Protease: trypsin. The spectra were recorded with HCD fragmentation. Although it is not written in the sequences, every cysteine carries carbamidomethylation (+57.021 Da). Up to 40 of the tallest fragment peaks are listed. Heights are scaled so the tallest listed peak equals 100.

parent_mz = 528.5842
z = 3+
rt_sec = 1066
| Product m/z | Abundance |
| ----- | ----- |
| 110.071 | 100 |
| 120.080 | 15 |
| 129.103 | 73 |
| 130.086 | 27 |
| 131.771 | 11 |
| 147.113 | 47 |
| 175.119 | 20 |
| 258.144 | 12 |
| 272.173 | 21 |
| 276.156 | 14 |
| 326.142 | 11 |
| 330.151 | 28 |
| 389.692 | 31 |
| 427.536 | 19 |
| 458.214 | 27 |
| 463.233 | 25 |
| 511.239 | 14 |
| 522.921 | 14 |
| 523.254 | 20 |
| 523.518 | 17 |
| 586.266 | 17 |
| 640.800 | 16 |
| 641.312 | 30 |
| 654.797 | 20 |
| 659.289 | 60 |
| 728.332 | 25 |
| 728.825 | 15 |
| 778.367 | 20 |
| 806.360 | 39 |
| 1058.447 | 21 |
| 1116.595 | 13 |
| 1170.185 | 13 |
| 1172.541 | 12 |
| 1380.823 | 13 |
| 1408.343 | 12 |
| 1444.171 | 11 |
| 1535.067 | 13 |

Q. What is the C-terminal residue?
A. K, lysine.

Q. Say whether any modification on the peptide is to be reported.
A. No reportable modification.

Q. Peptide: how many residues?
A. It has 12 residues.

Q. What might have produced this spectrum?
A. HRYSDFHDLHEK (prob. 0.99)

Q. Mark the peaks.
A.
110.071  immonium H
120.080  immonium F
129.103  y1-18
130.086  y1-17
147.113  y1
258.144  y2-18
276.156  y2
330.151  b5^2
389.692  y6^2
463.233  y7^2
586.266  b9^2
654.797  b10^2
659.289  b5
778.367  a6
806.360  b6
1058.447  b8

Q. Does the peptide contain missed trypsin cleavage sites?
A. Missed after R2; count 1.